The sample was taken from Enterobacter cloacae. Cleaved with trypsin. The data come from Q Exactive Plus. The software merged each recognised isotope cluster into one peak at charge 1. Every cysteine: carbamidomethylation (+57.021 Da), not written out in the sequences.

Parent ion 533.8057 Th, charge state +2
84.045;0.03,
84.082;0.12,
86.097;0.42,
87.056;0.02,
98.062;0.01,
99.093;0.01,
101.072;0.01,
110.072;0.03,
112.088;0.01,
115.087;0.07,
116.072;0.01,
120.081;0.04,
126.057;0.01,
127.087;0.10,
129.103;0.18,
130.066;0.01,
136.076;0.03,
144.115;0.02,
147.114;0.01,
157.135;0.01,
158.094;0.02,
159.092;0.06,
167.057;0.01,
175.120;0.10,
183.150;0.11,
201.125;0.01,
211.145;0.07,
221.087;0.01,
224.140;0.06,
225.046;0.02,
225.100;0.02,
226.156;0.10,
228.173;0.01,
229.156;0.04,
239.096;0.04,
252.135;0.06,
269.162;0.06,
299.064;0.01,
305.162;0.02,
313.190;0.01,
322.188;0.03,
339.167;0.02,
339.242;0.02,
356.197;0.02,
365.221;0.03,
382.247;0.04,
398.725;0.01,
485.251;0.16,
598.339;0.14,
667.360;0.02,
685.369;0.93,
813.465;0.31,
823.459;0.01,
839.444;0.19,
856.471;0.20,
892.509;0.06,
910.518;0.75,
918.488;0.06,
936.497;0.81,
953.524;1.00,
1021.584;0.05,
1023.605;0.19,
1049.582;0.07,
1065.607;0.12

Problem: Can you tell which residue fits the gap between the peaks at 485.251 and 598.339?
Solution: The residue mass of leucine or isoleucine (L/I) is 113.084, which matches the gap of 113.088.

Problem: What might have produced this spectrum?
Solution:
1. LPK[Carbamyl]SIYFR (90%)

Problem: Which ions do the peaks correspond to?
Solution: 86.10 (imm(L/I)), 112.09 (imm(R-NH3)), 120.08 (imm(F)), 136.08 (imm(Y)), 158.09 (y_1-NH3), 175.12 (y_1), 183.15 (a_2), 201.13 (internal SI), 211.15 (b_2), 269.16 (internal PK[Carbamyl]), 305.16 (y_2-NH3), 322.19 (y_2), 356.20 (internal PK[Carbamyl]S), 365.22 (b_3-NH3), 382.25 (b_3), 485.25 (y_3), 598.34 (y_4), 667.36 (y_5-H2O), 685.37 (y_5), 839.44 (y_6-NH3), 856.47 (y_6), 936.50 (y_7-NH3), 953.52 (y_7)

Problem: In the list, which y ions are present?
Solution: y1, y2, y3, y4, y5, y6 and y7.

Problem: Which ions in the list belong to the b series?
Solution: b2 and b3.

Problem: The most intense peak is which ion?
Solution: m/z 953.524 is identified as y_7, representing the last 7 residues (PKSIYFR), charge 1+.

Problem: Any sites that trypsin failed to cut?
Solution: Missed cleavages: none.